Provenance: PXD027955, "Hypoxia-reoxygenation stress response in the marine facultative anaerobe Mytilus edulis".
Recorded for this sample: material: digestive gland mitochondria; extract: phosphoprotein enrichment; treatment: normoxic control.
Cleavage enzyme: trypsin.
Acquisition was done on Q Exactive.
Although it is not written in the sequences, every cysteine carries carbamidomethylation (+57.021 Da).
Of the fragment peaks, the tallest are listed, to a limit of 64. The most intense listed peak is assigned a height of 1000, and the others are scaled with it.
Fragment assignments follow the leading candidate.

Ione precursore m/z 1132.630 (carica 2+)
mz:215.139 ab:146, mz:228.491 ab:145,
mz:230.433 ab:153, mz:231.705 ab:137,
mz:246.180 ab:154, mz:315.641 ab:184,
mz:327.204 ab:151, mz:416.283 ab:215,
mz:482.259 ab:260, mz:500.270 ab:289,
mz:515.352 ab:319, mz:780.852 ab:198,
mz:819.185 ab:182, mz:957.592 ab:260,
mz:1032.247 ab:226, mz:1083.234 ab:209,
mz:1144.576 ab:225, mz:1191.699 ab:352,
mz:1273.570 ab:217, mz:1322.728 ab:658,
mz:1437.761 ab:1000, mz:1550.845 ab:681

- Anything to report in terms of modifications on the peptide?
  No, there is none to report.

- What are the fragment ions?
  1437.761  y13
1550.845  y14
1322.728  y12
1191.699  y11
515.352  y5
500.270  b4
482.259  b4-H2O
957.592  y9
1144.576  b10
416.283  y4
246.180  y2
215.139  a2

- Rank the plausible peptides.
  EIKETLIDMAYSLIEVGLVK [high]

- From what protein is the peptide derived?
  NAD-dependent epimerase/dehydratase domain-containing protein (MEDL_32712, A0A8S3SEA7), residues 331 to 350.

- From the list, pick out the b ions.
  b4 and b10.